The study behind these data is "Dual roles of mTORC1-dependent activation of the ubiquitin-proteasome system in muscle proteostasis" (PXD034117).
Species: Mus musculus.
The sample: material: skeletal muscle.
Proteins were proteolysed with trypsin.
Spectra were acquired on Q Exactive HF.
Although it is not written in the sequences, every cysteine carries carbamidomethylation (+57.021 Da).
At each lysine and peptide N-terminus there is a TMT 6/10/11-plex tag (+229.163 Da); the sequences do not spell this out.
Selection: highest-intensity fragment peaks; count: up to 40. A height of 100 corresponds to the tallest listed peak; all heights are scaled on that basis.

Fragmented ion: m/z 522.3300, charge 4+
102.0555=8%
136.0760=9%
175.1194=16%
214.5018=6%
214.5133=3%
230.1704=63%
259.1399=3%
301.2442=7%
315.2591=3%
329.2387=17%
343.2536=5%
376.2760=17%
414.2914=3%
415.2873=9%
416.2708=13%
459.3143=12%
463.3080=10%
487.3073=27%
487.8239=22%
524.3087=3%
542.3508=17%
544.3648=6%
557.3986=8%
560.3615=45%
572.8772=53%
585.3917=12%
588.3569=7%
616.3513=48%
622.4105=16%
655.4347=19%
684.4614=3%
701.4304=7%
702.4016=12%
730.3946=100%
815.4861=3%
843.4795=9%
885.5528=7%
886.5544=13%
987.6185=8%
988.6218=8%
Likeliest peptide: VSAENIVGIGKPSK (prob. 99%)
Theoretical neutral mass: 2085.2766 Da | Share of listed intensity explained: 81% | Bond coverage: 13 of 13 | Organism: Mus musculus
Fragment matches:
m/z 376.2760: y1
m/z 463.3080: y2
m/z 560.3615: y3
m/z 459.3143: y4^2
m/z 487.8239: y5^2
m/z 544.3648: y6^2
m/z 572.8772: y7^2
m/z 622.4105: y8^2
m/z 329.2387: b1
m/z 416.2708: b2
m/z 487.3073: b3
m/z 616.3513: b4
m/z 730.3946: b5
m/z 843.4795: b6
m/z 542.3508: y3-18
m/z 301.2442: a1
m/z 588.3569: a4
m/z 702.4016: a5
m/z 815.4861: a6
m/z 415.2873: internal GK
m/z 585.3917: internal GIGK
m/z 102.0555: imm. E
m/z 230.1704: whole tag